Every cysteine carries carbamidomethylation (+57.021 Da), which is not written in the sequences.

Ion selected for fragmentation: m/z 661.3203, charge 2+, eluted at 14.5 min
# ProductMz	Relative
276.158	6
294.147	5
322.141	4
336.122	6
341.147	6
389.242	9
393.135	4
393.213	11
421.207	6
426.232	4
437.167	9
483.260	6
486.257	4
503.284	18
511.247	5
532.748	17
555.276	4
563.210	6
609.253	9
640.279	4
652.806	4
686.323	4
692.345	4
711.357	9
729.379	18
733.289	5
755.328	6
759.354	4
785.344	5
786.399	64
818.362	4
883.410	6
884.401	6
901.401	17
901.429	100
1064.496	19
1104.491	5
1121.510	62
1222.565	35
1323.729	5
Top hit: VTGYN[Deamidated]GPENLEK
Estimated confidence: very strong
Could also be: none in contention
Mods: deamidation on N5; Elemental formula: C57H88N14O22; Mass error: +4.8 ppm; Cleavages seen: 9 of 11; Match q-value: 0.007; Neutral mass: 1320.626 Da; Residues whose order the peaks leave open: P7-E8, E11-K12
Peak annotations:
- 276.158: y2
- 322.141: int. TGY
- 336.122: int. GYN[Deamidated]
- 341.147: int. PEN
- 389.242: y3
- 393.213: a4
- 421.207: b4
- 437.167: int. TGYN[Deamidated]
- 486.257: y4-NH3
- 503.284: y4
- 532.748: y9++
- 652.806: p-NH3++
- 711.357: y6-H2O
- 729.379: y6
- 786.399: y7
- 883.410: y8-H2O
- 884.401: y8-NH3
- 901.429: y8
- 1064.496: y9
- 1104.491: y10-NH3
- 1121.510: y10
- 1222.565: y11

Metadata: The peptides result from digestion with trypsin. Recorded on timsTOF Pro.